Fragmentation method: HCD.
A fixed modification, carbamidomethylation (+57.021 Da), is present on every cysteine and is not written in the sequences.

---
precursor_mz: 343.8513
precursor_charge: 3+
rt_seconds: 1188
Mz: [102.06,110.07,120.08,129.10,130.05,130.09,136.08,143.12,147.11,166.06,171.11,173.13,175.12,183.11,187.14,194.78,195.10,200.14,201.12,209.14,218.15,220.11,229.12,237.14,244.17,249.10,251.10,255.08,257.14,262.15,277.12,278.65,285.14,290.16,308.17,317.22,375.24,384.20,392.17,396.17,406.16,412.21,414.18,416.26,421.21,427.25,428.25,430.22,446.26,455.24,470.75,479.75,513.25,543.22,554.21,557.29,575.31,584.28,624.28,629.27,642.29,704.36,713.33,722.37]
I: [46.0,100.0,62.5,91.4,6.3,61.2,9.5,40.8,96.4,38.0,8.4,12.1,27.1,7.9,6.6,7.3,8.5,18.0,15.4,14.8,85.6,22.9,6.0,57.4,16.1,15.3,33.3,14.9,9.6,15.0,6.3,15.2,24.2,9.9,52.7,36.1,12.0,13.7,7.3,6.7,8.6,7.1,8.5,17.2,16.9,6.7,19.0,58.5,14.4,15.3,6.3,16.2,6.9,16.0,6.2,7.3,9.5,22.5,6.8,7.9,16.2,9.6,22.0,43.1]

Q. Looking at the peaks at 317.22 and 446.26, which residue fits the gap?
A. The observed gap, 129.04, agrees with the residue mass of glutamate (E), 129.04.

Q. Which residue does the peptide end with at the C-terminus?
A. Lysine, symbol K.

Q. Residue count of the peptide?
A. 9 residues.

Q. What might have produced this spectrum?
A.
* AVHFEEVAK [confident]

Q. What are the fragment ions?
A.
imm H: 110.07
y1: 147.11
y1-H2O: 129.10
y2: 218.15
imm F: 120.08
y1-NH3: 130.09
y7(2+): 430.22
int. VH: 237.14
b3: 308.17
imm E: 102.06
y6: 722.37
a2: 143.12
y3: 317.22
int. HF: 285.14
b5: 584.28
b6: 713.33
y4-H2O: 428.25
y2-H2O: 200.14
y7-H2O(2+): 421.21
y8(2+): 479.75
int. HFEE: 543.22
y2-NH3: 201.12
b4: 455.24
int. VH-CO: 209.14
y4: 446.26
int. VHF: 384.20
b3-H2O: 290.16
y6-H2O: 704.36
int. HF-CO: 257.14
y5: 575.31
int. FEE: 406.16
int. HFE: 414.18
b2: 171.11
y5-H2O: 557.29
int. VHFE: 513.25
a4: 427.25
int. HFE-H2O: 396.17
y8-H2O(2+): 470.75
int. FE: 277.12
int. EV: 229.12

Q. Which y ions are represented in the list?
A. y1, y2, y3, y4, y5, y6, y7 and y8.

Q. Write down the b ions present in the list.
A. b2, b3, b4, b5 and b6.

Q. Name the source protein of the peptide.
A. Afamin (AFM, P43652), residues 182 to 190.